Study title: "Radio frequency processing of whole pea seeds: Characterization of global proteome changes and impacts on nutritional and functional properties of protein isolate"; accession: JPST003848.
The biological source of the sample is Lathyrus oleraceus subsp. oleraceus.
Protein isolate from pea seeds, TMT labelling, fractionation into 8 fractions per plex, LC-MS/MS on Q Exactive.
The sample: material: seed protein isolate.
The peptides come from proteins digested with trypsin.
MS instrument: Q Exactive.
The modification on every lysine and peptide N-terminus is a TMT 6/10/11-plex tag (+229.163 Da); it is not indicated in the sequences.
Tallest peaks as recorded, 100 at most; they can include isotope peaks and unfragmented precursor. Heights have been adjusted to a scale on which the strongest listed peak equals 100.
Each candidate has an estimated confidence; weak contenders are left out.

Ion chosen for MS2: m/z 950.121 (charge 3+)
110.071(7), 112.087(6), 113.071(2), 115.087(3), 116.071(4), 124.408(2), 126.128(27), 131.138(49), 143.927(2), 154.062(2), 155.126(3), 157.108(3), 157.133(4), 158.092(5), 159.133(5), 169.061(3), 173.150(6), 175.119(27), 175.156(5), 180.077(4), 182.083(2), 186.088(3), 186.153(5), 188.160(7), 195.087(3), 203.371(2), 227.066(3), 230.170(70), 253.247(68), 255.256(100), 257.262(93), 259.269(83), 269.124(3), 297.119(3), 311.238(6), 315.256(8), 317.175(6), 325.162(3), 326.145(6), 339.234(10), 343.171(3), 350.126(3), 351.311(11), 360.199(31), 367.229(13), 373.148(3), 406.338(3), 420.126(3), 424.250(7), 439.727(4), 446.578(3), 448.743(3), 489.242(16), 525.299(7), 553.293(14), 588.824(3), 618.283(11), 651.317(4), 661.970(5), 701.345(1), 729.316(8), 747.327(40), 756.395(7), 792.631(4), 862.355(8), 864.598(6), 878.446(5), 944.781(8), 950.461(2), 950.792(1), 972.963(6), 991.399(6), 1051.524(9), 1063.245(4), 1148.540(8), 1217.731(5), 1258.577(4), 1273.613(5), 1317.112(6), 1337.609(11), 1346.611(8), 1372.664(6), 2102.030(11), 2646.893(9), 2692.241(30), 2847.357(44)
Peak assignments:
175.119	y1
360.199	y3
489.242	y4
618.283	y5
747.327	y6
862.355	y7
991.399	y8
1148.540	y16²⁺
367.229	b1
424.250	b2
553.293	b3
2102.030	b13
1051.524	b13²⁺
157.108	y1-H2O
158.092	y1-NH3
343.171	y3-NH3
729.316	y6-H2O
878.446	b5-NH3
439.727	b5-NH3²⁺
339.234	a1
525.299	a3
373.148	internal GEW
110.071	immonium H
112.087	immonium R-NH3
230.170	intact tag
126.128	tag reporter
131.138	tag reporter
Best match: HGEWRPSYEKEEDEEEGQR (prob. 99%)
Modifications: only the fixed ones
Matched intensity: 39%